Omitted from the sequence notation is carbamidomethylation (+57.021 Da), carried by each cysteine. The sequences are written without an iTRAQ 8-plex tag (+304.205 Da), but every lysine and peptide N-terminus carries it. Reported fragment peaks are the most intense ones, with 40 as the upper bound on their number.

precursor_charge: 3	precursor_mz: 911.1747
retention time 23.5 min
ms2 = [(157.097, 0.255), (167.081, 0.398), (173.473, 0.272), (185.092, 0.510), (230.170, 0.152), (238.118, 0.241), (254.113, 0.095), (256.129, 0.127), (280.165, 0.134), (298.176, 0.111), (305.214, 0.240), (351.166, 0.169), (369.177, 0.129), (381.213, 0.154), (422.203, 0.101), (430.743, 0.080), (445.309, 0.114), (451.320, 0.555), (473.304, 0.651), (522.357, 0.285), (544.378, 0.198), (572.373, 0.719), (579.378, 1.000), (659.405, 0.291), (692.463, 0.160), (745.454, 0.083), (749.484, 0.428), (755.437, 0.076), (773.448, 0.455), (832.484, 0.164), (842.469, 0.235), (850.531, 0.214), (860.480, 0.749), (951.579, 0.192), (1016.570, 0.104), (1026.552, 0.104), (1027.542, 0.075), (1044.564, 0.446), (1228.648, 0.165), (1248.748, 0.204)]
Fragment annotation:
m/z 157.097: int(SP-CO)
m/z 167.081: int(SP-H2O)
m/z 185.092: int(SP)
m/z 238.118: int(PSA-H2O)
m/z 256.129: int(PSA)
m/z 280.165: int(PSL-H2O)
m/z 298.176: int(PSL)
m/z 305.214: tag ion
m/z 369.177: int(SPSP)
m/z 445.309: a2
m/z 451.320: y1
m/z 473.304: b2
m/z 522.357: y2
m/z 544.378: a3
m/z 572.373: b3
m/z 579.378: y3
m/z 659.405: b4
m/z 692.463: y4
m/z 745.454: a5
m/z 749.484: y5
m/z 755.437: b5-H2O
m/z 773.448: b5
m/z 832.484: a6
m/z 842.469: b6-H2O
m/z 850.531: y6
m/z 860.480: b6
m/z 951.579: y7
m/z 1016.570: a8
m/z 1026.552: b8-H2O
m/z 1027.542: b8-NH3
m/z 1044.564: b8
m/z 1228.648: b10
m/z 1248.748: y10
Possible identities:
1. PAVSNSPSPSPSAPSLTTGLGAK	very high, 99%
Monoisotopic mass: 2730.5013 Da
Error: +0.3 ppm
Explained intensity: 91%
Bond coverage: 15 of 22
From protein: Protein SCP160 (SCP160, P06105)
Taxon: Saccharomyces cerevisiae
Observed mass: 2730.502 Da
Stretches of unproven order: P1-A2, P7-S8, P9-S10, P11-A13, P14-L16

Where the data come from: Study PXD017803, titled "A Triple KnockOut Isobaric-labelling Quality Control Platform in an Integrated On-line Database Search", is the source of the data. Species: Saccharomyces cerevisiae. The study presents a quality control platform for isobaric-tag (TMTpro) quantification built on a Triple Knock-Out yeast digest standard, in which knockout channels reveal ratio compression from ion interference. Labelled standard digests are acquired with different acquisition methods to compare interference and instrument performance. The proteins underwent trypsin digestion. The technique used to fragment the peptides was HCD.